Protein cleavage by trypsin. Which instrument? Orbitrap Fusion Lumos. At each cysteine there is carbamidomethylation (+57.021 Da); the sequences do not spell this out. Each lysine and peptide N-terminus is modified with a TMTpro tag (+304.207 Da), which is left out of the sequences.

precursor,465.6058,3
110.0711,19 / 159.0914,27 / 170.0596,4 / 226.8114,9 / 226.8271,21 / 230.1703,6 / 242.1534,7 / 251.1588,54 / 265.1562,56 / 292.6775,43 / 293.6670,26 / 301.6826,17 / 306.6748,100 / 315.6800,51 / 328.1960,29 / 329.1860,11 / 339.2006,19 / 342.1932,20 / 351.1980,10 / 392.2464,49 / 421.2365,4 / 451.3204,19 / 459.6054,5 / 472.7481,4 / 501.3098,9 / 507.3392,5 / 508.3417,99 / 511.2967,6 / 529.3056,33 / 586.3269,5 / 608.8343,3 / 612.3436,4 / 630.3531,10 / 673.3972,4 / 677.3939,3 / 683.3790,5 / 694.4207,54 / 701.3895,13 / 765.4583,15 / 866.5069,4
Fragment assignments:
* 306.6748 = b3-H2O++
* 508.3417 = y2+
* 265.1562 = b2++
* 694.4207 = y3+
* 315.6800 = b3++
* 392.2464 = b1+
* 529.3056 = b2+
* 159.0914 = immonium W
* 342.1932 = b4-H2O++
* 451.3204 = y1+
* 339.2006 = y3-NH3++
* 110.0711 = immonium H
* 765.4583 = y4+
* 701.3895 = b4+
* 630.3531 = b3+
* 351.1980 = b4++
* 501.3098 = a2+
* 511.2967 = b2-H2O+
* 683.3790 = b4-H2O+
* 459.6054 = precursor-H2O+++
* 673.3972 = a4+
* 612.3436 = b3-H2O+
* 866.5069 = y5+
* 472.7481 = b6++
* 677.3939 = y3-NH3+
Leading candidate: SHTAWGK (firm)
Formula: C51[13C]14H101N13[15N]4O16
Calculated mass: 1393.7963 Da
Explained intensity: 72%
Bond coverage: 6 of 6
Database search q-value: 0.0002
Neutral mass: 1393.796 Da
Order not shown by the fragments: none